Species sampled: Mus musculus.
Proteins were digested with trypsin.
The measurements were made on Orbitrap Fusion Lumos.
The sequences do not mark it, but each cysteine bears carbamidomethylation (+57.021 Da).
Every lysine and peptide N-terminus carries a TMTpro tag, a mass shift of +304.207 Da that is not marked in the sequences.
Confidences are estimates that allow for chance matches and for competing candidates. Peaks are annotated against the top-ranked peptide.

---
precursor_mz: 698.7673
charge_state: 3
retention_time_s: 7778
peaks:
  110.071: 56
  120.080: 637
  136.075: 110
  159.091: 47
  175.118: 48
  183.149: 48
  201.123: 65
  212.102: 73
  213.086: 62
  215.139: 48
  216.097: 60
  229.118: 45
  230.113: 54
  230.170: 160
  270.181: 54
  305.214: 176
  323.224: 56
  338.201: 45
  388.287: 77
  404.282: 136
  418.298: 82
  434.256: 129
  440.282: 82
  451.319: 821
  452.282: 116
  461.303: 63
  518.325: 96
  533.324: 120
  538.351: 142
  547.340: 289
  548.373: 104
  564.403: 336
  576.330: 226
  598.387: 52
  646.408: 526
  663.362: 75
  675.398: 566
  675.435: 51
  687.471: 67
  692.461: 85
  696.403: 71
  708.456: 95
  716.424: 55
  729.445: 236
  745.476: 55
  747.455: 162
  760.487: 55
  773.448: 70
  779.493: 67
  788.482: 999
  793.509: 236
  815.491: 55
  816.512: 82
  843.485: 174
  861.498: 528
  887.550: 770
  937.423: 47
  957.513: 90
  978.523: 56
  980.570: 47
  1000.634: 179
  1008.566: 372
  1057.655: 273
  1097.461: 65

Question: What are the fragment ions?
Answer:
mz,ion
451.319,y1 +K
564.403,y2 +L
692.461,y3 +Q
793.509,y4 +T
404.282,b1 +V
461.303,b2 +G
576.330,b3 +D
675.398,b4 +V
788.482,b5 +I
887.550,b6 +V
1000.634,b7 +L
1057.655,b8 +G
675.435,y3-NH3
760.487,a5
212.102,int. TQ-H2O
215.139,int. IT
230.113,int. TQ
270.181,int. VLG
305.214,cleaved tag

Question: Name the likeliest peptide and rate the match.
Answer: VGDVIVLGMITQLK (prob. 99%)

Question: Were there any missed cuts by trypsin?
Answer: There are none.

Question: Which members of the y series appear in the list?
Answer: y1, y2, y3 and y4.